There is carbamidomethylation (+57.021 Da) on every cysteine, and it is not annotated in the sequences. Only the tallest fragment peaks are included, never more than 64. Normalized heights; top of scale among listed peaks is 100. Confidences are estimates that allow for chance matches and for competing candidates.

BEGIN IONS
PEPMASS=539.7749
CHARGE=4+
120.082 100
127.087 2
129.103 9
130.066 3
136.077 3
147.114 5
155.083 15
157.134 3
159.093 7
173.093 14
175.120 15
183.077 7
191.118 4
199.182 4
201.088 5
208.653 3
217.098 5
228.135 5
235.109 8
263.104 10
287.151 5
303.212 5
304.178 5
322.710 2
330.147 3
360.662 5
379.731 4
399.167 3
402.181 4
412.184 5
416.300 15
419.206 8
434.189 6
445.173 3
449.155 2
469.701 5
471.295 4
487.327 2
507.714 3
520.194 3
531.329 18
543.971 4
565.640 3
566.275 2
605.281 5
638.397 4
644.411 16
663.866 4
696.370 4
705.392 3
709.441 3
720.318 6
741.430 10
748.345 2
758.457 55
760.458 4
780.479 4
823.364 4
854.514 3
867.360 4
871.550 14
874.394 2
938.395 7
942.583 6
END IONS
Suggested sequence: EAFDFRPGM[+15.9949]M[+15.9949]AINLDLKR
ID confidence: 99%
Modified residues: oxidation on M9 and oxidation on M10 | Elemental formula: C94H150N26O28S2 | Precursor error: +7.0 ppm | Explained intensity: 71% | Bond coverage: 9 of 17 | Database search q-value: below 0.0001 | Protein: S-adenosylmethionine synthase 3 (METK3, Q9SJL8) | Residues: 339-356 | Order not shown by the fragments: E1-A2, F3-M10
Annotation: immonium F at 120.082, int PG-CO at 127.087, int PG at 155.083, a_2 at 173.093, y_1 at 175.120, b_2-H2O at 183.077, b_2 at 201.088, y_3²⁺ at 208.653, int IN at 228.135, int FD-CO at 235.109, int FD at 263.104, y_2 at 303.212, int FR at 304.178, y_5²⁺ at 322.710, b_3-H2O at 330.147, y_6²⁺ at 379.731, y_3 at 416.300, int DFR at 419.206, b_4-H2O at 445.173, int PGM[+15.9949]M[+15.9949] at 449.155, int PGM[+15.9949]M[+15.9949]A at 520.194, y_4 at 531.329, int FDFR at 566.275, y_5 at 644.411, y_6-NH3 at 741.430, b_6-H2O at 748.345, y_6 at 758.457, y_7-NH3 at 854.514, y_7 at 871.550, y_8 at 942.583

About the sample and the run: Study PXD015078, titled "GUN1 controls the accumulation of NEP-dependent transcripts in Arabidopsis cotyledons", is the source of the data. Material from Arabidopsis thaliana was analysed. Conditions of this sample: strain: Col-0; genotype: wild type; material: seedlings (cotyledons); treatment: lincomycin; time: 6 days after sowing; extract: soluble protein fraction. Digestion enzyme: trypsin. The instrument was Q Exactive.